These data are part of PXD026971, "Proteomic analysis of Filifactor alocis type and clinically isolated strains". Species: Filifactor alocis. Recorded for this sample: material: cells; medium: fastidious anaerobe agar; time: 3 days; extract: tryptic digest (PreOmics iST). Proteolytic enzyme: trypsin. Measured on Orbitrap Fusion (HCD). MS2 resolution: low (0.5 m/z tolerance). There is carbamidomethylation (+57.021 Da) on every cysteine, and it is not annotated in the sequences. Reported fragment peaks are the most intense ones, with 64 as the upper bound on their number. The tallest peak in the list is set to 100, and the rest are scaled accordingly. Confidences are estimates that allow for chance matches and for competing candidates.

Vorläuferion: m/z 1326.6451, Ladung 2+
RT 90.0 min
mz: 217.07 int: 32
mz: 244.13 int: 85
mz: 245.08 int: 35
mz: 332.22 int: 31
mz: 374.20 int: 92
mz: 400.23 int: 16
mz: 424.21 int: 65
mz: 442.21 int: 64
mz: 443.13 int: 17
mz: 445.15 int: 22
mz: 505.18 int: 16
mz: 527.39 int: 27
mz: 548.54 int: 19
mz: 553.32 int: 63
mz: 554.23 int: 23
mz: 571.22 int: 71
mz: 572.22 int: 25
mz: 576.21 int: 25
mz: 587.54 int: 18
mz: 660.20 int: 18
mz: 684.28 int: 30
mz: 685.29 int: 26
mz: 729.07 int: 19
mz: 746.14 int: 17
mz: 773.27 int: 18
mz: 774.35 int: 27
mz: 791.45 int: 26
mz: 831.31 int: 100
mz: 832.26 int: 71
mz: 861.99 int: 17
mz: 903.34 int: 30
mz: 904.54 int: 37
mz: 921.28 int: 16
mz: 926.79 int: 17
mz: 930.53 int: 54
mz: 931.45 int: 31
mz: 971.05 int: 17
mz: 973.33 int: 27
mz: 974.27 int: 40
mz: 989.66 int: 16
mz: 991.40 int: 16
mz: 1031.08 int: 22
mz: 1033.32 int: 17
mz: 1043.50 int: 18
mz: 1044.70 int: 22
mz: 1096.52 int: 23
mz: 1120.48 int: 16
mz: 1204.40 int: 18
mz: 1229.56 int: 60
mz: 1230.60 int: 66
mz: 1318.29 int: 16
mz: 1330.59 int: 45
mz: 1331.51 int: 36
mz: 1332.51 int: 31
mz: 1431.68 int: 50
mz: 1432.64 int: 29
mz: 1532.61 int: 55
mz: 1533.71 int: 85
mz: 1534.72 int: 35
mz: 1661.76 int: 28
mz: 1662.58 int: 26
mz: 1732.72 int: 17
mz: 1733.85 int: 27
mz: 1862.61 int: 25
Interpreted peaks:
ion	m/z
y2 +PK	244.13
y4 +PT	442.21
y5 +E	571.22
y6 +I	684.28
y7 +F	831.31
y8 +V	930.53
y9 +I	1043.50
y11 +GE	1229.56
y12 +T	1330.59
y13 +T	1431.68
y14 +T	1532.61
y15 +E	1661.76
y16 +A	1732.72
b3 +MLE	374.20
b4 +M	505.18
b5 +A	576.21
b7 +NT	791.45
b9 +EA	991.40
b10 +E	1120.48
y4-H2O	424.21
b7-H2O	773.27
b7-NH3	774.35
b8-NH3	903.34
b9-H2O	973.33
b9-NH3	974.27
b11-NH3	1204.40
a2	217.07
y4 13C	443.13
y5 13C	572.22
y8 13C	931.45
y12 13C	1331.51
y13 13C	1432.64
y15 13C	1662.58
Assignment: MLEMANTEAETTTGEIVFIEPTPK
ID confidence: 99%
Mass error: +1.7 ppm | Backbone bonds with an ion: 17 of 23 | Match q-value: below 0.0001 | Residues whose order the peaks leave open: M1-E3, N6-T7, G14-E15, P21-T22, P23-K24